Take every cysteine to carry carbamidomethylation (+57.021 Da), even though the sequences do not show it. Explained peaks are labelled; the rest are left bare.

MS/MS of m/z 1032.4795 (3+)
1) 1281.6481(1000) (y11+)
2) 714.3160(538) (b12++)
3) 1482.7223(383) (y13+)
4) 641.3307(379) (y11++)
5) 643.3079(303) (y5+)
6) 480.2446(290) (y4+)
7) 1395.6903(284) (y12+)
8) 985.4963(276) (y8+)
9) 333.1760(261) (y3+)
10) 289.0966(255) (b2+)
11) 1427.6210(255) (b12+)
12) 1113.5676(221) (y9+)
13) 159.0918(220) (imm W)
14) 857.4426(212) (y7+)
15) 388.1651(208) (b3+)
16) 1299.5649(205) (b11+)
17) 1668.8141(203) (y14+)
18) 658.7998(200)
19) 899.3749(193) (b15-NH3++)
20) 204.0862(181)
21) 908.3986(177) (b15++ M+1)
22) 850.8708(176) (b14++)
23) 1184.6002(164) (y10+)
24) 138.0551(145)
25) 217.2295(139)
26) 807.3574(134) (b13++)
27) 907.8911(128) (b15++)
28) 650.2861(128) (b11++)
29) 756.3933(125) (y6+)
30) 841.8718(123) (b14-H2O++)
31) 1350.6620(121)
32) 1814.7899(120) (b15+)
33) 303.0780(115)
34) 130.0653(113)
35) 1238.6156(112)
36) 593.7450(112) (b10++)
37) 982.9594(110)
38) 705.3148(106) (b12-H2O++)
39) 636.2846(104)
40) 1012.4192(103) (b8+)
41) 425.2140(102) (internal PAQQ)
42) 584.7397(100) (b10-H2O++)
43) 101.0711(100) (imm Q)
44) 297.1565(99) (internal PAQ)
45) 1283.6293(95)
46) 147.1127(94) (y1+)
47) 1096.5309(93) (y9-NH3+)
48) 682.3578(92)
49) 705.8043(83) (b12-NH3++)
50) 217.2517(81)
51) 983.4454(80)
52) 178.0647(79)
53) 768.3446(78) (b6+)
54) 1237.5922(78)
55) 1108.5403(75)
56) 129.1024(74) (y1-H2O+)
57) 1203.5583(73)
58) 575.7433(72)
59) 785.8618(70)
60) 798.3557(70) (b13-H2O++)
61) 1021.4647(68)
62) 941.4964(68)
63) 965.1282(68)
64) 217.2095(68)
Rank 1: CQVKDHEDSSLQWSNPAQQTLYFGEK (99%)
Calculated mass: 3094.4091 Da; Bond coverage: 19 of 25; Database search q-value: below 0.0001; Source protein: Cell adhesion molecule 3 (CADM3, Q8N126); Protein's organism: Homo sapiens

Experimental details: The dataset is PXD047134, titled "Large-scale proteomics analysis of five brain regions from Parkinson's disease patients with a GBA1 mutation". The specimen is from Homo sapiens. Sample details: material: brain tissue; clinical group: idiopathic Parkinson's disease. Enzyme: trypsin. Fragmentation: HCD; instrument: Q Exactive HF.